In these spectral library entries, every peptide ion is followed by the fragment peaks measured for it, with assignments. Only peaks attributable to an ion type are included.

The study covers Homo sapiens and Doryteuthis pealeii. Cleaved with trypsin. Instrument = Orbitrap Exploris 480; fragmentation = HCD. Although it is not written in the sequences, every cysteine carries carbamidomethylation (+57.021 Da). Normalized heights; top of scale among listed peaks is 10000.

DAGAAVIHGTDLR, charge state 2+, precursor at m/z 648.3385
158.0922  317 y1-NH3
159.0759  1281 a2
171.1122  298 int(AV)
175.1184  2045 y1
187.0707  1650 b2
200.1022  928 int(AGA)
217.0816  421 int(TD)
242.1495  317 int(AAV)
244.0918  4167 b3
251.1495  403 int(IH)
271.1392  716 int(AGAA)
271.1756  493 y2-NH3
287.1345  499 a4
288.2020  10000 y2
297.1179  297 b4-H2O
299.1701  605 int(GAAV)
315.1290  3103 b4
349.6816  1313 y6^2
358.1707  490 a5
368.1553  506 b5-H2O
386.1657  4563 b5
406.2230  651 y7^2
411.1609  1204 int(HGTD)
455.7574  529 y8^2
457.2381  583 a6
485.2339  2273 b6
491.2754  743 y9^2
555.3055  471 y11^2
561.2971  3762 y5
590.8245  359 y12^2
598.3199  396 b7
639.3318  359 parent-H2O^2
698.3555  7422 y6
735.3766  870 b8
811.4390  6821 y7
910.5073  3245 y8
981.5438  3218 y9
1008.4709  1671 b11
1052.5873  318 y10
1109.6031  813 y11
Match confidence: secure, 99%

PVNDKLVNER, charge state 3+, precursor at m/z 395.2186
158.0920  956 y1-NH3
169.1331  6089 a2
175.1186  6274 y1
197.1280  1564 b2
214.1178  589 int(VN)
230.0765  683 int(ND)
244.1284  830 int(DK)
304.1613  729 y2
311.1707  745 b3
358.1712  694 int(NDK)
379.7283  707 y6^2
401.1780  839 y3-NH3
418.2035  4380 y3
426.1971  1120 b4
437.2433  612 y7^2
471.2545  592 int(NDKL)
494.2637  1672 y8^2
500.2453  580 y4-NH3
517.2722  10000 y4
543.7980  1448 y9^2
554.2942  709 b5
630.3558  6196 y5
758.4493  1449 y6
873.4752  1250 y7
Match confidence: secure, 99%